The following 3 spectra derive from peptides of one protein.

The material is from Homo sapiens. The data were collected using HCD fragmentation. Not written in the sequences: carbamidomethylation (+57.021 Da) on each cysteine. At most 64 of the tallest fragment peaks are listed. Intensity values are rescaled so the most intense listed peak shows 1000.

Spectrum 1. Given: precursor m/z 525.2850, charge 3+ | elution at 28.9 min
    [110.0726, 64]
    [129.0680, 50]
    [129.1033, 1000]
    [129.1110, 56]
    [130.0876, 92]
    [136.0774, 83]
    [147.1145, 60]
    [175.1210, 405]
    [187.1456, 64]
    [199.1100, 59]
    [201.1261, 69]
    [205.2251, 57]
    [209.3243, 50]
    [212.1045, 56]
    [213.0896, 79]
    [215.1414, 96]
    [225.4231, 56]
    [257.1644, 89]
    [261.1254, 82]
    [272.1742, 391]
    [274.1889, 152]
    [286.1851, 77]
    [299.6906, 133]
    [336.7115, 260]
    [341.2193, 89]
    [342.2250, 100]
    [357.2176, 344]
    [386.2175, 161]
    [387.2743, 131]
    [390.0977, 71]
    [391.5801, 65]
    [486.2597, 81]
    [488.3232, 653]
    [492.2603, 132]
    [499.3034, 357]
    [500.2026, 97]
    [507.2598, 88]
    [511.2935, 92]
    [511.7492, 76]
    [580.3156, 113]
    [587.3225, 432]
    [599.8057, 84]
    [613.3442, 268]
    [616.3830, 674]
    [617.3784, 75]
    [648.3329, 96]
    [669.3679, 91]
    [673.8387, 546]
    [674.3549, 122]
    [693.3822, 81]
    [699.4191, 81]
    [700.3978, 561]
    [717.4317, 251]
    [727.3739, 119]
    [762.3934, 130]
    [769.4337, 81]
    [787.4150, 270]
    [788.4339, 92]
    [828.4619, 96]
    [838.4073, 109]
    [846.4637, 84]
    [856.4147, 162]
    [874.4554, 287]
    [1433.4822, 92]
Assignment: TPKPYISSSNLNPR
How sure: 0.99
Fragment ions: imm Y = 136.0774, y1 = 175.1210, b2 = 199.1100, y2 = 272.1742, y3 = 386.2175, y4 = 499.3034, b5 = 587.3225, y5 = 613.3442, b6 = 700.3978, b7-18 = 769.4337, y7 = 787.4150, y8 = 874.4554

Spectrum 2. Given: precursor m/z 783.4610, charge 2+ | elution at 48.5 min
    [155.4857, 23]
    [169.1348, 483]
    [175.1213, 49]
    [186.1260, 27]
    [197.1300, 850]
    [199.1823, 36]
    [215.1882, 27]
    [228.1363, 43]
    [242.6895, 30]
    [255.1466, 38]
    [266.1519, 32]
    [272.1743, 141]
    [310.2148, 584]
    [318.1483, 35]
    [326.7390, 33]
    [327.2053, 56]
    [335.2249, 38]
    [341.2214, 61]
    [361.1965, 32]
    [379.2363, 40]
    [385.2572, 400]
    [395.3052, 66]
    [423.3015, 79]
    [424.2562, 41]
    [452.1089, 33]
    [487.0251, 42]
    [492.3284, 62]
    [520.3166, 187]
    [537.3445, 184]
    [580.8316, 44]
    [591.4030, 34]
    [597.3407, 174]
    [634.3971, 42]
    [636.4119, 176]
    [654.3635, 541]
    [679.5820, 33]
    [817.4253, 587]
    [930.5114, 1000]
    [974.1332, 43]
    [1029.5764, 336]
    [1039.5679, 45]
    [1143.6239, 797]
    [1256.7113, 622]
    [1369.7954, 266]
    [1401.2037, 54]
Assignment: PVILNVLYGPDLPR
How sure: 0.99
Fragment ions: a2 = 169.1348, y1 = 175.1213, b2 = 197.1300, internal-LN = 228.1363, y2-17 = 255.1466, y2 = 272.1743, b3 = 310.2148, internal-YGP = 318.1483, internal-LNV = 327.2053, internal-ILN = 341.2214, y3 = 385.2572, a4 = 395.3052, b4 = 423.3015, b5-17 = 520.3166, b5 = 537.3445, y5 = 597.3407, b6 = 636.4119, y6 = 654.3635, y7 = 817.4253, y8 = 930.5114, y9 = 1029.5764, y10 = 1143.6239, y11 = 1256.7113, y12 = 1369.7954

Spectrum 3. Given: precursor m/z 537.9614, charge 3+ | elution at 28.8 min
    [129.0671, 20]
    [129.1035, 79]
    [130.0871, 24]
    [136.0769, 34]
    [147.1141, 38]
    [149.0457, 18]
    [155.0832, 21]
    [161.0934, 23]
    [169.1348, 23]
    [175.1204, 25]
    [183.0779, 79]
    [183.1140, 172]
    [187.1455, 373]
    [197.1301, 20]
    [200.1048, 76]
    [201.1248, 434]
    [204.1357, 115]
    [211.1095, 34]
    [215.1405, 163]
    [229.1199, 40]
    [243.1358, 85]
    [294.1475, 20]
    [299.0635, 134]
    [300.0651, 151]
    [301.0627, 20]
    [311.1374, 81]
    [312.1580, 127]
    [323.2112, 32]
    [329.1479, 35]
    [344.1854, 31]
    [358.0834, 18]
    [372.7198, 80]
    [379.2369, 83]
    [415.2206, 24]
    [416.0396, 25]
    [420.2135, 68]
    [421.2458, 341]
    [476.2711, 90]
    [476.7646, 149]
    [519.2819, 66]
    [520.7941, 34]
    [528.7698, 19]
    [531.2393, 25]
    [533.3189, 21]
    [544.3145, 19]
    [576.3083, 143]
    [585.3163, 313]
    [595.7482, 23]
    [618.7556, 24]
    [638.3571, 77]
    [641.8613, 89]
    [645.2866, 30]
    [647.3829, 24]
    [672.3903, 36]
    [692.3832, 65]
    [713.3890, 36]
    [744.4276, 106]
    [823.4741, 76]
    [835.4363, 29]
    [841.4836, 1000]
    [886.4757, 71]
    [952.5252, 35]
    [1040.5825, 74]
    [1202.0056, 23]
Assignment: EVTIEAQPPKVSEGK
How sure: 0.99
Fragment ions: y1-18 = 129.1035, y1-17 = 130.0871, y1 = 147.1141, internal-TI-28 = 187.1455, internal-TI-18 = 197.1301, internal-AQ = 200.1048, a2 = 201.1248, y2 = 204.1357, b2-18 = 211.1095, internal-TI = 215.1405, b2 = 229.1199, internal-IE = 243.1358, internal-EAQ-18 = 311.1374, b3-18 = 312.1580, internal-PPK = 323.2112, internal-EAQ = 329.1479, internal-TIE = 344.1854, y7^2 = 372.7198, internal-TIEA = 415.2206, y4 = 420.2135, y8^2 = 421.2458, y9-18^2 = 476.2711, y9-17^2 = 476.7646, y5 = 519.2819, y10^2 = 520.7941, y11-18^2 = 576.3083, y11^2 = 585.3163, internal-PPKVSE = 638.3571, y12^2 = 641.8613, y6 = 647.3829, y13^2 = 692.3832, y7 = 744.4276, y8-18 = 823.4741, y8 = 841.4836, y9-17 = 952.5252, y10 = 1040.5825

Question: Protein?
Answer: Pregnancy-specific beta-1-glycoprotein 9 (PSG9, Q00887).

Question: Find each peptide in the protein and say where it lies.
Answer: EVTIEAQPPKVSEGK (35-49), TPKPYISSSNLNPR (146-159), PVILNVLYGPDLPR (323-336).

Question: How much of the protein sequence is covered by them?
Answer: covered=43; length=426 residues; coverage=10%